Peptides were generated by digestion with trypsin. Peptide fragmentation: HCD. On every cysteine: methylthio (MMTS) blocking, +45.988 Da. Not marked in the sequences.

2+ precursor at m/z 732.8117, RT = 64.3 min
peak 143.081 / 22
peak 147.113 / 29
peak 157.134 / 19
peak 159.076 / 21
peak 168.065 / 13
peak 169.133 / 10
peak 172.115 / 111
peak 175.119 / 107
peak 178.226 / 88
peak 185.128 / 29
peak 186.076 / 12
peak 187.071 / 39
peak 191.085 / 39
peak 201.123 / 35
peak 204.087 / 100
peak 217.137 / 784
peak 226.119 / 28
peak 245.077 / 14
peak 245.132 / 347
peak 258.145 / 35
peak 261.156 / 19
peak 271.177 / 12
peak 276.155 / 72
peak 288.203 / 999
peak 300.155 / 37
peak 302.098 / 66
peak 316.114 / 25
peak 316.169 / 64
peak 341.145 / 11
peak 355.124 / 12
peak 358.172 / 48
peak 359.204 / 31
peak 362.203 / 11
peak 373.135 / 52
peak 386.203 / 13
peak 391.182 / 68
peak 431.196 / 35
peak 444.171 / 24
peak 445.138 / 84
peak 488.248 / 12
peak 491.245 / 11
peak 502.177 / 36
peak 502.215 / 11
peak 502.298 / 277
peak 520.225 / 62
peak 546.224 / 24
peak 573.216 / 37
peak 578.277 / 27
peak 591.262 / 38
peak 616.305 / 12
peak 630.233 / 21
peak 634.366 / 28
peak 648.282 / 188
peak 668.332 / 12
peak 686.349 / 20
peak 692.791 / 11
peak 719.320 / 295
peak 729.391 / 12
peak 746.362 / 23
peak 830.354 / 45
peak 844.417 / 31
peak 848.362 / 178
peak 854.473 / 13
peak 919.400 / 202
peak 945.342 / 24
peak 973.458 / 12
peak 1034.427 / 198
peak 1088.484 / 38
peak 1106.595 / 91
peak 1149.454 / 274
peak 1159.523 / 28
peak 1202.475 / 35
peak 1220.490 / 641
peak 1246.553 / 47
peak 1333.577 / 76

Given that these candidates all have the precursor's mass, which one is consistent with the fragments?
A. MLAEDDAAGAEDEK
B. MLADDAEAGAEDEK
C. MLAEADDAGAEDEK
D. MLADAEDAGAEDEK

B
Compare the matched b and y ions: 12 for A, 17 for B, 12 for C and 14 for D.

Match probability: 99%
Peak assignments: {"147.113": "y1+", "157.134": "internal LA-CO", "159.076": "internal AD-CO", "185.128": "internal LA", "187.071": "internal AD", "217.137": "a2+", "245.077": "internal ED", "245.132": "b2+", "258.145": "y2-H2O+", "276.155": "y2+", "300.155": "internal LAD", "302.098": "internal ADD", "316.114": "internal DAE", "316.169": "b3+", "373.135": "internal ADDA", "391.182": "y3+", "431.196": "b4+", "502.215": "y4-H2O+", "520.225": "y4+", "546.224": "b5+", "591.262": "y5+", "648.282": "y6+", "719.320": "y7+", "830.354": "y8-H2O+", "848.362": "y8+", "919.400": "y9+", "1034.427": "y10+", "1149.454": "y11+", "1202.475": "y12-H2O+", "1220.490": "y12+", "1333.577": "y13+"}